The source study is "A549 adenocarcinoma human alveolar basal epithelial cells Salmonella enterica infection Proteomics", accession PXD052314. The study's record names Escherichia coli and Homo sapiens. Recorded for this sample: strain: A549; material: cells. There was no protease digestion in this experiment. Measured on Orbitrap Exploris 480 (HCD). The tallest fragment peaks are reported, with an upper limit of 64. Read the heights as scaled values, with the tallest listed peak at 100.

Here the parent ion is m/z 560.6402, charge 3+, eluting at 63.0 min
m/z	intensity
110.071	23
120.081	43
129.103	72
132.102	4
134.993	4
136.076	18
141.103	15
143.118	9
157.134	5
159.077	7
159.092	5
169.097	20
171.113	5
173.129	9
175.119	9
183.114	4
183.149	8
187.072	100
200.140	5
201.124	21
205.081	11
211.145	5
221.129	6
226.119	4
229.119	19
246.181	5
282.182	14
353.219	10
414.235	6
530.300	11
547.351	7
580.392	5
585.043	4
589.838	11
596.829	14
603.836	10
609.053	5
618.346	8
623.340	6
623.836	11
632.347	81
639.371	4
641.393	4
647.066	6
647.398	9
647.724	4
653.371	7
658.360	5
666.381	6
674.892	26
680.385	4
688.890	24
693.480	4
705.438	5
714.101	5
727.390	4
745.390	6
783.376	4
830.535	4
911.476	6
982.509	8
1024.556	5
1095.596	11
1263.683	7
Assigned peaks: 110.071 H immonium, 120.081 F immonium, 141.103 a2, 143.118 int. GI-CO, 169.097 b2, 171.113 int. GI, 183.149 int. PL-CO, 187.072 y2-H2O, 200.140 int. AK, 201.124 int. VE-CO, 205.081 y2, 211.145 int. PL, 229.119 int. VE, 282.182 b3, 353.219 b4, 530.300 b10^2+, 603.836 b11^2+, 623.340 b12-H2O^2+, 623.836 b12-NH3^2+, 632.347 b12^2+, 688.890 b13^2+, 1263.683 b12
Top candidate: APLAKVIHDNFGIVEG
Chance of being right: 0.99
PTMs: none
Calculated mass: 1678.9043 Da
Precursor mass error: -3.3 ppm
Explained intensity: 57%
Cleavages seen: 8 of 15
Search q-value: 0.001
Protein: Glyceraldehyde-3-phosphate dehydrogenase (GAPDH, P04406)
Location: 158-173
Measured neutral mass: 1678.899 Da
Residues the ladder does not order: A1-P2, K5-N10, E15-G16